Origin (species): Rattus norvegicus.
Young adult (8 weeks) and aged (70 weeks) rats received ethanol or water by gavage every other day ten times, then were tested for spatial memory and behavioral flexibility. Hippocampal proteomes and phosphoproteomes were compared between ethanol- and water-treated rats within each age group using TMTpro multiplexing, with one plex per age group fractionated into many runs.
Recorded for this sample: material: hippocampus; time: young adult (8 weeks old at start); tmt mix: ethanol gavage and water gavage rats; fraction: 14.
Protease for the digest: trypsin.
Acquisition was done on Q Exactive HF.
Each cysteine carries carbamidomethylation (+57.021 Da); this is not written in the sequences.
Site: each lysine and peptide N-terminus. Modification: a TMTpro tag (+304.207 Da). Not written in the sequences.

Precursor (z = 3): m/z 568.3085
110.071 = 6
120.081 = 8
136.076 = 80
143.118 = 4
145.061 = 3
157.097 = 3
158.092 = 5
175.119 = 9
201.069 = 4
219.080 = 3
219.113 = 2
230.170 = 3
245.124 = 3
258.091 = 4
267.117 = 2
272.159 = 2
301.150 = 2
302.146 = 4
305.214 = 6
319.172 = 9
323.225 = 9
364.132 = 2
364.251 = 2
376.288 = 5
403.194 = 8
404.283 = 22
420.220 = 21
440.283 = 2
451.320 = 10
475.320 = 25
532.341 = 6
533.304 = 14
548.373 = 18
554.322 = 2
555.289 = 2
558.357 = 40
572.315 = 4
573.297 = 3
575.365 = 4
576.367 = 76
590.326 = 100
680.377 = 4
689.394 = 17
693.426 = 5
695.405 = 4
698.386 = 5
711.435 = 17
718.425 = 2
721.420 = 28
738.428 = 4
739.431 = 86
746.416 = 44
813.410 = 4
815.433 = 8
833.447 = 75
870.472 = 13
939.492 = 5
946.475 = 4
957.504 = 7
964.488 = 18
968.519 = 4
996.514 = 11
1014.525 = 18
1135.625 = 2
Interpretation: VATYMSGVGLTGSR
Posterior probability: 99%
Mods: only the fixed ones | Chemical formula: C67[13C]7H124N18[15N]2O23S | Monoisotopic mass: 1701.9044 Da | Precursor error: -0.5 ppm | Intensity explained: 89% | Bonds covered: 12 of 13 | Protein: Uridine diphosphate glucose pyrophosphatase NUDT14 (Nudt14, D4A1D4) | Residues: 139-152 | Organism: Rattus norvegicus | Stretches of unproven order: G12-S13
Annotated peaks: {"175.119": "y1", "319.172": "y3", "420.220": "y4", "533.304": "y5", "590.326": "y6", "689.394": "y7", "746.416": "y8", "833.447": "y9", "964.488": "y10", "404.283": "b1", "475.320": "b2", "576.367": "b3", "739.431": "b4", "870.472": "b5", "957.504": "b6", "1014.525": "b7", "158.092": "y1-NH3", "245.124": "y2-NH3", "302.146": "y3-NH3", "403.194": "y4-NH3", "572.315": "y6-H2O", "573.297": "y6-NH3", "815.433": "y9-H2O", "946.475": "y10-H2O", "558.357": "b3-H2O", "721.420": "b4-H2O", "939.492": "b6-H2O", "996.514": "b7-H2O", "376.288": "a1", "548.373": "a3", "711.435": "a4", "145.061": "int. SG", "157.097": "int. GV", "201.069": "int. MS-H2O", "219.080": "int. MS", "272.159": "int. GLT", "301.150": "int. SGVG", "136.076": "imm Y", "305.214": "intact tag"}